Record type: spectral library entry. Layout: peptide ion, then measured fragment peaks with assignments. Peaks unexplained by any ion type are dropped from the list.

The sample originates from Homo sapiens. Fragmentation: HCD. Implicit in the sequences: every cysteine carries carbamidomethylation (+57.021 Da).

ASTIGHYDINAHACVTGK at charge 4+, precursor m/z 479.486
- 110.072 11% (Imm-H)
- 129.103 8% (y1-H2O)
- 130.087 3% (y1-NH3)
- 131.082 31% (a2)
- 136.077 4% (Imm-Y)
- 147.114 5% (y1)
- 159.077 30% (b2)
- 161.093 3% (ST-CO internal)
- 167.094 3% (GH-CO internal)
- 186.125 3% (y2-H2O)
- 187.145 21% (TI-CO internal)
- 189.088 4% (ST internal)
- 195.089 6% (GH internal)
- 197.129 2% (TI-H2O internal)
- 204.135 6% (y2)
- 215.140 6% (TI internal)
- 242.115 9% (b3-H2O)
- 305.184 5% (y3)
- 308.174 2% (IGH internal)
- 358.154 2% (GHY internal)
- 386.694 8% (y7++)
- 404.252 2% (y4)
- 409.222 2% (TIGH internal)
- 414.707 1% (y15++++)
- 414.957 2% (y15++++ isotope)
- 422.213 3% (y8++)
- 439.969 2% (y16++++)
- 440.221 2% (y16++++ isotope)
- 470.732 16% (b9-H2O++)
- 473.181 2% (GHYD internal)
- 474.984 3% (prec-H2O++++)
- 475.235 2% (prec-NH3++++)
- 495.905 14% (y13+++)
- 496.238 15% (y13+++ isotope)
- 514.912 62% (y14+++)
- 535.777 13% (y10++)
- 552.607 57% (y15+++)
- 564.284 6% (y5)
- 586.290 73% (y16+++)
- 586.624 100% (y16+++ isotope)
- 593.292 10% (y11++)
- 615.300 69% (y17+++)
- 615.635 96% (y17+++ isotope)
- 635.322 16% (y6)
- 666.315 2% (y12-NH3++)
- 674.824 23% (y12++)
- 743.355 8% (y13++)
- 743.855 9% (y13++ isotope)
- 771.865 36% (y14++)
- 805.880 2% (b15++)
- 828.409 3% (y15++)
- 828.909 5% (y15++ isotope)
- 843.422 2% (y8)
- 957.460 2% (y9)
Certainty: 99%